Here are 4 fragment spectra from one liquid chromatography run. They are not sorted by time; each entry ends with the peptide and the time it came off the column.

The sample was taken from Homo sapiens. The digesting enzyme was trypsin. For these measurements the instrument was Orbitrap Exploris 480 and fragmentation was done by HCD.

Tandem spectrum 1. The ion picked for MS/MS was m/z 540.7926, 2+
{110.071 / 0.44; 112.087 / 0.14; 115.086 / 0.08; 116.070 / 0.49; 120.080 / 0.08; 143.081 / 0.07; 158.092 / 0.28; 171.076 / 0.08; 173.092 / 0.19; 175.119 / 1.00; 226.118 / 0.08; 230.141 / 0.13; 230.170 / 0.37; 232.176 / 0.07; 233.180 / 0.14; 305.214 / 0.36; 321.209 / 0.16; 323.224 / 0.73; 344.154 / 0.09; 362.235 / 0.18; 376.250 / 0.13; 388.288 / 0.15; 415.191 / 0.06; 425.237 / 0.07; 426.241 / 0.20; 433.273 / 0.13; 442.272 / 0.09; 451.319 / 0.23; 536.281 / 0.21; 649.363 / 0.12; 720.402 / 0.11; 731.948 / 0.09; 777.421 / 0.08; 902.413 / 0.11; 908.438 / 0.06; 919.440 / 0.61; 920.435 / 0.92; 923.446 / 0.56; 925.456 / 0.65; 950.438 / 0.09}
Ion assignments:
175.119,y1 +R
376.250,b1 +[+304.2071]-A
536.281,b2 +C[+57.0215]
649.363,b3 +I
720.402,b4 +A
777.421,b5 +G
158.092,y1-NH3
344.154,y3-NH3
415.191,y4-NH3
112.087,Imm-R-NH3
305.214,intact tag
Candidate: [+304.2071]-AC[+57.0215]IAGER
Probability: 0.99
Elution time: 33.1 minutes

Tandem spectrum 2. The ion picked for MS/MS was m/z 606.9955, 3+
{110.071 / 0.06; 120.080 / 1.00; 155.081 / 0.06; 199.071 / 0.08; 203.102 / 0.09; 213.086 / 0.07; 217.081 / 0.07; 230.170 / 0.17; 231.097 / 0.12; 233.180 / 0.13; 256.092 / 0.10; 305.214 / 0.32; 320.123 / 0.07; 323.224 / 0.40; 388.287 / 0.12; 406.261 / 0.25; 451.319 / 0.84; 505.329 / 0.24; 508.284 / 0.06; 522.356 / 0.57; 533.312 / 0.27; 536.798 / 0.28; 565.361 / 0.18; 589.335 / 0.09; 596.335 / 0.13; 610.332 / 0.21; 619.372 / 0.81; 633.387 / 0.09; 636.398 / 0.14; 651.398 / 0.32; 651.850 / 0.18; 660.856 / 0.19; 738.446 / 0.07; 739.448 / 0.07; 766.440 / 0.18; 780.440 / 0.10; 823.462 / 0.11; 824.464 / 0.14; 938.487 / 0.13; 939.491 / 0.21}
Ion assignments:
451.319,y1 +K[+304.2071]
522.356,y2 +A
651.398,y3 +E
780.440,y4 +E
406.261,b1 +[+304.2071]-T
505.329,b2 +V
619.372,b3 +N
766.440,b4 +F
823.462,b5 +G
938.487,b6 +D
633.387,y3-H2O
738.446,a4
199.071,internal DT-H2O
203.102,internal TE-CO
213.086,internal TE-H2O
217.081,internal DT
231.097,internal TE
320.123,internal FGD
120.080,Imm-F
305.214,intact tag
Candidate: [+304.2071]-TVNFGDTEEAK[+304.2071]
Probability: 0.99
Elution time: 63.5 minutes

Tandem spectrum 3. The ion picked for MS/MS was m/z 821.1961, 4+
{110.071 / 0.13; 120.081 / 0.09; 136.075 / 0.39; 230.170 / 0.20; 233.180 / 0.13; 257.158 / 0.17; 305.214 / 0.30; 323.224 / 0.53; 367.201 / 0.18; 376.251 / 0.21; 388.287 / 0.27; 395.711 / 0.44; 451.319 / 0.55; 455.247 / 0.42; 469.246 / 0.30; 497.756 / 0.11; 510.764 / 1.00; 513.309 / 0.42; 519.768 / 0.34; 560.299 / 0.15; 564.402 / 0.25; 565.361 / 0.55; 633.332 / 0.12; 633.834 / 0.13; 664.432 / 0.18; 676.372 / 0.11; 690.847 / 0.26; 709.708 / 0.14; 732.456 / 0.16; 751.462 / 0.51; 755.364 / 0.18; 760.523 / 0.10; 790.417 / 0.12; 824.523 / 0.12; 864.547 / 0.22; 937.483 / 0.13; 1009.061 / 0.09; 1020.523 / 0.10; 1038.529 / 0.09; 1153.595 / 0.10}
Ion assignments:
451.319,y1 +K[+304.2071]
565.361,y2 +N
664.432,y3 +V
751.462,y4 +S
864.547,y5 +I
1009.061,y12++
376.251,b1 +[+304.2071]-A
513.309,b2 +H
257.158,b2++
676.372,b3 +Y
367.201,b4++ +G
790.417,b5 +G
395.711,b5++
937.483,b6 +F
469.246,b6++
1038.529,b7 +T
519.768,b7++
633.332,b9++ +VQ
690.847,b10++ +N[+0.9840]
755.364,b11++ +E
709.708,b14+++ +ANK[+304.2071]
1020.523,b7-H2O
510.764,b7-H2O++
560.299,b8-H2O++
110.071,Imm-H
120.081,Imm-F
136.075,Imm-Y
305.214,intact tag
633.834,b9++ iso1
Candidate: [+304.2071]-AHYGGFTVQN[+0.9840]EANK[+304.2071]YQISVNK[+304.2071]
Probability: 0.95
Elution time: 72.1 minutes

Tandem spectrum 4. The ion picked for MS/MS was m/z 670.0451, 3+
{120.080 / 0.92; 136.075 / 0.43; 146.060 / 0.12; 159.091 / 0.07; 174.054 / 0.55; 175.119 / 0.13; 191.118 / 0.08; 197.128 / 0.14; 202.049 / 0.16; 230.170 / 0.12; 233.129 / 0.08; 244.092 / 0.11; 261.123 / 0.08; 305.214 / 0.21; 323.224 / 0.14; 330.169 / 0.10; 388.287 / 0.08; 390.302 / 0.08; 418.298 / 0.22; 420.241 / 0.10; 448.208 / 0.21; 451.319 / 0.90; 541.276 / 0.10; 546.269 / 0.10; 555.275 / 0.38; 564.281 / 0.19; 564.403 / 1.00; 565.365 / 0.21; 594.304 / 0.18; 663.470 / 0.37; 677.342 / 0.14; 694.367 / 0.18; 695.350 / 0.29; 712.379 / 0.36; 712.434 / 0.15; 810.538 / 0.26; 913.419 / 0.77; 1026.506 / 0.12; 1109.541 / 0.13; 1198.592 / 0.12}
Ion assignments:
451.319,y1 +K[+304.2071]
564.403,y2 +L
663.470,y3 +V
810.538,y4 +F
420.241,b1 +[+304.2071]-D
594.304,b3 +SS
695.350,b4 +T
913.419,b5 +W[+31.9898]
1026.506,b6 +L
1198.592,b8 +TA
677.342,b4-H2O
1109.541,b7-H2O
120.080,Imm-F
159.091,Imm-W
305.214,intact tag
Candidate: [+304.2071]-DSSTW[+31.9898]LTAFVLK[+304.2071]
Probability: 0.90
Elution time: 100.9 minutes